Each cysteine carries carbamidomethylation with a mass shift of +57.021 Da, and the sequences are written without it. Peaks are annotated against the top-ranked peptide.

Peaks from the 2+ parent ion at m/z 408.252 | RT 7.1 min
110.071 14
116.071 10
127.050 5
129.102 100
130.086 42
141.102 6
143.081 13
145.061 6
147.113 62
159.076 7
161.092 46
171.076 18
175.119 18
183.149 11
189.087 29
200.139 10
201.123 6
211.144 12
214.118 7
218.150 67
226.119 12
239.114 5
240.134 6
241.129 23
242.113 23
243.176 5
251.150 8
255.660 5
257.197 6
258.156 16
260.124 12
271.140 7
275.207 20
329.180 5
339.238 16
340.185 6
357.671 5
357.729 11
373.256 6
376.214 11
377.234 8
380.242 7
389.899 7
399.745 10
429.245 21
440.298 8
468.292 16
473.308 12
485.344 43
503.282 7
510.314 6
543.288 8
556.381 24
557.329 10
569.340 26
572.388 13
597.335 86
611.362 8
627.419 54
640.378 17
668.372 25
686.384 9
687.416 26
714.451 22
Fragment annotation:
129.102 y(1)-18
130.086 y(1)-17
147.113 y(1)
161.092 a(2)
171.076 b(2)-18
189.087 b(2)
240.134 int(AAP)
242.113 b(3)-18
243.176 y(4)^2+
257.197 y(2)-18
260.124 b(3)
275.207 y(2)
339.238 int(PIK)
357.729 y(7)^2+
485.344 y(4)
556.381 y(5)
627.419 y(6)
714.451 y(7)
Candidate: TSAAPIKK (prob. 0.99)
Matched intensity: 46%
Bonds covered: 6 of 7
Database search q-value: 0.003
From protein: Uncharacterized conserved protein (A0A0F7SUR5)
Protein's organism: Phaffia rhodozyma

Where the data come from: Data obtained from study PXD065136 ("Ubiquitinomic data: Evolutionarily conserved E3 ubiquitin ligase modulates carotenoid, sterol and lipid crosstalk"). Sample organism: Phaffia rhodozyma. Sample details: strain: CBS 6938; genotype: wild type; material: cells; time: 12 h culture; extract: K-ε-GG ubiquitin remnant peptide enrichment. Proteins were subjected to digestion with trypsin. Spectra were recorded on Q Exactive HF-X using HCD fragmentation.